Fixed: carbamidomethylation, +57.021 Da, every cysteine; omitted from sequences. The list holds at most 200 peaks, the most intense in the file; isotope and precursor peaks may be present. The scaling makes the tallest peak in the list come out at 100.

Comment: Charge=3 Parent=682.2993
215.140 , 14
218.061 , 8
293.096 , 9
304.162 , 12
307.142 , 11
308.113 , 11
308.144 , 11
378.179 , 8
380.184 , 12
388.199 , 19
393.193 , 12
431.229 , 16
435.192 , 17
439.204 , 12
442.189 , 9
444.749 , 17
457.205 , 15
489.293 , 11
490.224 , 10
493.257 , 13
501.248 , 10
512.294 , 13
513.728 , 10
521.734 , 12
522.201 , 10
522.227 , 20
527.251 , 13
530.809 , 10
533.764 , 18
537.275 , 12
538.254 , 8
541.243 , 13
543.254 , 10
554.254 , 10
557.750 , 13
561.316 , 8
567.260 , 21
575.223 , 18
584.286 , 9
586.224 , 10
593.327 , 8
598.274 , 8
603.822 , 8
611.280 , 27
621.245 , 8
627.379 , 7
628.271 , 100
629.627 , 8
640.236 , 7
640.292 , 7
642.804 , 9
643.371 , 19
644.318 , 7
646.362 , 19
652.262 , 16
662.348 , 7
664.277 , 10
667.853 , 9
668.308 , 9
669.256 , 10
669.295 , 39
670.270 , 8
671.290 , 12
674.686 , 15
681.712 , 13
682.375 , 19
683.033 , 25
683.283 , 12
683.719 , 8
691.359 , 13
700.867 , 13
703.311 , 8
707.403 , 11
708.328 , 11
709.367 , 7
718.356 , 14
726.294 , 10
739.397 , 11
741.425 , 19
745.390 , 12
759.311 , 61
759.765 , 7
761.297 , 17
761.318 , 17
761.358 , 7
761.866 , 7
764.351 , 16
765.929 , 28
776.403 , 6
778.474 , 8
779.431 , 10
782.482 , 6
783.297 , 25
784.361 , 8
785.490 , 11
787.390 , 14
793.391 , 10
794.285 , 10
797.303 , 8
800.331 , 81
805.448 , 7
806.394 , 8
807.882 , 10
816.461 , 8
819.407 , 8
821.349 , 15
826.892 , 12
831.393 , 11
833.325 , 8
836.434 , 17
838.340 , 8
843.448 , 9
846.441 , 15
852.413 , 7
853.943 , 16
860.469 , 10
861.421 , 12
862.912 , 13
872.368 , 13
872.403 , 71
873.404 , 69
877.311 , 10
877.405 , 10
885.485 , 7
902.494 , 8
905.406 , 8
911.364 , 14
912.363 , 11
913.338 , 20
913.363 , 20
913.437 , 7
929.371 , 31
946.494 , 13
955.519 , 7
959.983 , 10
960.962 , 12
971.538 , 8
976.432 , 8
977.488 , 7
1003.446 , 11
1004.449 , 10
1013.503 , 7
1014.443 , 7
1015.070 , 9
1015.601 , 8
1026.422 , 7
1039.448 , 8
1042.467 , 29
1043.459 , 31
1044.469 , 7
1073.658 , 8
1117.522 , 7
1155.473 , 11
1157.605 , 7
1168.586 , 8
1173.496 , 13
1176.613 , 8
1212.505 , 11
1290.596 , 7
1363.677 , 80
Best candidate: DPNDNLMELMIMSYACK
Estimated probability: 0.99
Formula: C85H137N21O29S4
Calculated mass: 2043.8774 Da
Precursor error: -0.6 ppm
Cleavages seen: 10 of 16
Observed mass: 2043.876 Da
Stretches of unproven order: D1-L6, C16-K17
Peak labels: y2+ 307.142; y3+ 378.179; internal NDNL 457.205; y4+ 541.243; y5+ 628.271; b6-NH3+ 652.262; b6+ 669.295; y6+ 759.311; b7-NH3+ 783.297; b7+ 800.331; y7+ 872.403; y7+ 13C 873.404; b8-H2O+ 911.364; b8-H2O+ 13C 912.363; b8+ 929.371; y8+ 1003.446; y8+ 13C 1004.449; b9+ 1042.467; b10-H2O+ 1155.473; b10+ 1173.496

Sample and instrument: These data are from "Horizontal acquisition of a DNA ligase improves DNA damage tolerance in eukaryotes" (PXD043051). Source species: Adineta vaga. Experimental condition: material: whole animal soluble protein extract. Protein cleavage by trypsin. Instrument for these spectra: timsTOF Pro.